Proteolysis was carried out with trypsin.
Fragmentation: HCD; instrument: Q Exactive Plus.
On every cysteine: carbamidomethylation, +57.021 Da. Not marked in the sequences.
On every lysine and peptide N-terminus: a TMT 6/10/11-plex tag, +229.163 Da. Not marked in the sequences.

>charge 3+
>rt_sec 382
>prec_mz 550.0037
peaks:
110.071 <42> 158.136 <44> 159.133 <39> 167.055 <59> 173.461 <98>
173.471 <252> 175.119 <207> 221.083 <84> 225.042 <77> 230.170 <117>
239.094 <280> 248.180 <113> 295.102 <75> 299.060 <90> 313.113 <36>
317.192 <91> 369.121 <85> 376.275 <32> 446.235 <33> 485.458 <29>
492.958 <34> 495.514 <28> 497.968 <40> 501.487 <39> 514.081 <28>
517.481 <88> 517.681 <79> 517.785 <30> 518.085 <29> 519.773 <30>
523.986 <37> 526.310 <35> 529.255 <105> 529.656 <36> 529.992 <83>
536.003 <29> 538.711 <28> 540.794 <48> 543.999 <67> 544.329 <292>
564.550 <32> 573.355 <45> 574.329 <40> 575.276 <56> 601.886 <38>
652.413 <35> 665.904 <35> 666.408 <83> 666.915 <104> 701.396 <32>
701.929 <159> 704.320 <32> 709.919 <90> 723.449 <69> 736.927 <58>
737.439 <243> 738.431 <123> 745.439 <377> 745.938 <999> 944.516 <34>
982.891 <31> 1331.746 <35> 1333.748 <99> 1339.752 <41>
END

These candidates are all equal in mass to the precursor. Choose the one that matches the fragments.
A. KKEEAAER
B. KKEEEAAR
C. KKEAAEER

B. Matched fragment ions of the b and y series: 6 for A, 9 for B and 4 for C.

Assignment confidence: high, 99%
Peaks accounted for:
175.119: y1
317.192: y3
446.235: y4
575.276: y5
704.320: y6
601.886: b4++
666.408: b5++
701.929: b6++
737.439: b7++
543.999: parent-H2O+++
544.329: parent-NH3+++
230.170: cleaved tag
666.915: b5++ iso1